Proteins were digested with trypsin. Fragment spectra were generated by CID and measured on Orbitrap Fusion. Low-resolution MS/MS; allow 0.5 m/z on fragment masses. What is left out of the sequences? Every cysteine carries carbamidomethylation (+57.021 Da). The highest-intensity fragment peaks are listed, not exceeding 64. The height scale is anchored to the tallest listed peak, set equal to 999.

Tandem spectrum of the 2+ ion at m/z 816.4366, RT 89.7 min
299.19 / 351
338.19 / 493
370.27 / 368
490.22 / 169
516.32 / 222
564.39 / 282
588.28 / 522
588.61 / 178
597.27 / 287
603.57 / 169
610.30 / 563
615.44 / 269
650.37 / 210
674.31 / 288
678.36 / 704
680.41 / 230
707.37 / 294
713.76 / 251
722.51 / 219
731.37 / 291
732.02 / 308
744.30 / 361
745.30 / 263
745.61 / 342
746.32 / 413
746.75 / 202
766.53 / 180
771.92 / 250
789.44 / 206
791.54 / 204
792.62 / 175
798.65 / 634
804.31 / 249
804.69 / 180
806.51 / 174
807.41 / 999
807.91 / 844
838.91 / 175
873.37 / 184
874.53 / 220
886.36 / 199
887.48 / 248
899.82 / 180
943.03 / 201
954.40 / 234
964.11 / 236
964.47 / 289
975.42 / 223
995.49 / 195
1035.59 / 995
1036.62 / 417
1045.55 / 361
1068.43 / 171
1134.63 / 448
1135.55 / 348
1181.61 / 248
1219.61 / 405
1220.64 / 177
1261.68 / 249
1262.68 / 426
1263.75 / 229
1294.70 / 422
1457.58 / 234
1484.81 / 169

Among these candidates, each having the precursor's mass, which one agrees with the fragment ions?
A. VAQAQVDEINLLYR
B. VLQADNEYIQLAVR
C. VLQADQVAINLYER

A, namely VAQAQVDEINLLYR. Matching b and y ions: 17 for A, 3 for B and 4 for C.

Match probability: 0.99
Peak identities: b3 = 299.19, y2 = 338.19, b4 = 370.27, y4 = 564.39, b6 = 597.27, y5 = 678.36, y12-H2O²⁺ = 722.51, y12²⁺ = 731.37, y6 = 791.54, precursor-H2O²⁺ = 807.41, b9 = 954.40, y8 = 1035.59, y8 iso1 = 1036.62, b10 = 1068.43, y9 = 1134.63, y9 iso1 = 1135.55, b11 = 1181.61, y10 = 1262.68, y10 iso1 = 1263.75, b12 = 1294.70